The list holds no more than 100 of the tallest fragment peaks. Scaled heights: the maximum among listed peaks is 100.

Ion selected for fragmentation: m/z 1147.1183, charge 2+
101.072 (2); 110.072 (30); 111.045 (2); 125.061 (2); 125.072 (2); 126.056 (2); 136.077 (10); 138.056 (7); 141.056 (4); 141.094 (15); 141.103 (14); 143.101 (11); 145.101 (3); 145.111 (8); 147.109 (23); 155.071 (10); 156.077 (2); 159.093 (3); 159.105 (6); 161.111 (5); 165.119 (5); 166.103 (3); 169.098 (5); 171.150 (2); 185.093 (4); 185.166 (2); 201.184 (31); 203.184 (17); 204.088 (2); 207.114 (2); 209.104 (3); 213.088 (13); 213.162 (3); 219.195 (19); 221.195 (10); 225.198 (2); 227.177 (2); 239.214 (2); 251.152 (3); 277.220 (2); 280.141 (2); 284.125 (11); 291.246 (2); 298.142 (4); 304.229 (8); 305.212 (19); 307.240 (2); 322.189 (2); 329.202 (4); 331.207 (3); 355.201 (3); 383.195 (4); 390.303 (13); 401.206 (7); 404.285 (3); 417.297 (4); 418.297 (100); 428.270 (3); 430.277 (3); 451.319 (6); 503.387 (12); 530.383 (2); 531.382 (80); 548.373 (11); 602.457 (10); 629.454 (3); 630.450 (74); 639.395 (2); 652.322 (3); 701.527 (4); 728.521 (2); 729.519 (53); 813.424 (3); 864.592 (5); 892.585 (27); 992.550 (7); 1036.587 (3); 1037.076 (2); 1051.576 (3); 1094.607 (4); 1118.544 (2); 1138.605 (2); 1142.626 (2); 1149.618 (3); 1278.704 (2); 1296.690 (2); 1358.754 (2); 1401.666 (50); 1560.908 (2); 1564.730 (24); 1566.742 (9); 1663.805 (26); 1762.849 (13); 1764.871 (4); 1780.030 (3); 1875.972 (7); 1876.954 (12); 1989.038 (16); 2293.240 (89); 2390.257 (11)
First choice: (itraq8)-LLVVYPWTQRFFESFG
Probability correct: 99%
Modifications: an iTRAQ 8-plex tag on the N-terminus
Monoisotopic mass: 2292.2250 Da
Error: -1.3 ppm
Share of listed intensity explained: 59%
Bond coverage: 8 of 15
Termini: one end was not made by the enzyme
Order taken from the database: P6-W7, T8-R10, F11-E13, S14-G16
Identified fragments: imm. Q at 101.07, imm. Y at 136.08, imm. W at 159.09, int(LV-CO) at 185.17, int(LV) at 213.16, cleaved tag at 305.21, a1 at 390.30, b1 at 418.30, a2 at 503.39, b2 at 531.38, a3 at 602.46, b3 at 630.45, a4 at 701.53, b4 at 729.52, a5 at 864.59, b5 at 892.59, b13^2 at 992.55, y9 at 1118.54, precursor-NH3^2 at 1138.61, y11 at 1401.67, b10 at 1560.91, y12 at 1564.73, y13 at 1663.81, y14 at 1762.85, y15 at 1875.97, precursor at 2293.24

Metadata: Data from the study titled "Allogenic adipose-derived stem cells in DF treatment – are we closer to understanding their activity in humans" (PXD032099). Taxonomy: Homo sapiens. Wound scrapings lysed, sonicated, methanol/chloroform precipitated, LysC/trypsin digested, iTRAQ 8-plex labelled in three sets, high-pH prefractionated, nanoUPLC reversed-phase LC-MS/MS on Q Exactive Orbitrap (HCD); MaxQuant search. Experimental condition: material: wound scraping; clinical group: neuropathic diabetic foot ulcer. The digest was prepared with trypsin. Instrument for these spectra: Q Exactive. Where isotope peaks gave a fragment's charge, it was converted to its singly charged m/z.